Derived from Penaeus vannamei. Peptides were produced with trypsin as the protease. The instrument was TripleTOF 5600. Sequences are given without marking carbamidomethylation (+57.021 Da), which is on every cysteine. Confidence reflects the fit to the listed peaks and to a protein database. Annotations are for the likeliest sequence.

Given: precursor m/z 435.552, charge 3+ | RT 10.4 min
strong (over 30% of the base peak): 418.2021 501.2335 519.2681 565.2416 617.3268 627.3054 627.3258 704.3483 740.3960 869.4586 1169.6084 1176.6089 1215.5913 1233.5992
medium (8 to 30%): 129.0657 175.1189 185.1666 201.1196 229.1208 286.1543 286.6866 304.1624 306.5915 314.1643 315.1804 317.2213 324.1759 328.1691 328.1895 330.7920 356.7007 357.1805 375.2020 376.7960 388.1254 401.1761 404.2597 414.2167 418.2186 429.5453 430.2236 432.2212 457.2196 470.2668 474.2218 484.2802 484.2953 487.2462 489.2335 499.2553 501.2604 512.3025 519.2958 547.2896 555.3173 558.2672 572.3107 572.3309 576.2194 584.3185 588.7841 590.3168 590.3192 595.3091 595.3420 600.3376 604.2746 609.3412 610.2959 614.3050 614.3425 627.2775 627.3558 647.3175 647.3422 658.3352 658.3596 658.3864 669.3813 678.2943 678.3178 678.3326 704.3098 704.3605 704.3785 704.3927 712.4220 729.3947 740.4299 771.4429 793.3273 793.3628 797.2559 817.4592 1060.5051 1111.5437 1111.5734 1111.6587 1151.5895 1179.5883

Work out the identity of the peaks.
175.1189	y1
304.1624	y2
418.2021	y3
565.2416	y4
678.3178	y5
793.3628	y6
588.7841	y9++
1233.5992	y10
129.0657	b2
512.3025	b5
627.3258	b6
314.1643	b6++
740.3960	b7
286.1543	y2-H2O
401.1761	y3-NH3
1169.6084	y10-CH4SO
1215.5913	y10-H2O
610.2959	b6-NH3
484.2953	a5
414.2167	precursor-CH4SO+++
429.5453	precursor-H2O+++

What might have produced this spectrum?
AGNRIDIM(ox)NER
Match confidence: 99%
Runners-up: n/a

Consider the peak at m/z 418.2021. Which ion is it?
The signal at m/z 418.2021 is annotated y3: the last 3 residues (NER), charge 1+.

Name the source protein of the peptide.
Hemocyanin subunit L2 (C7M84_018733, A0A423SGU8), residues 630 to 640 (shared; other genes: 8).

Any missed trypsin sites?
n = 1; after R4.

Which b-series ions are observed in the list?
b2, b5, b6 and b7.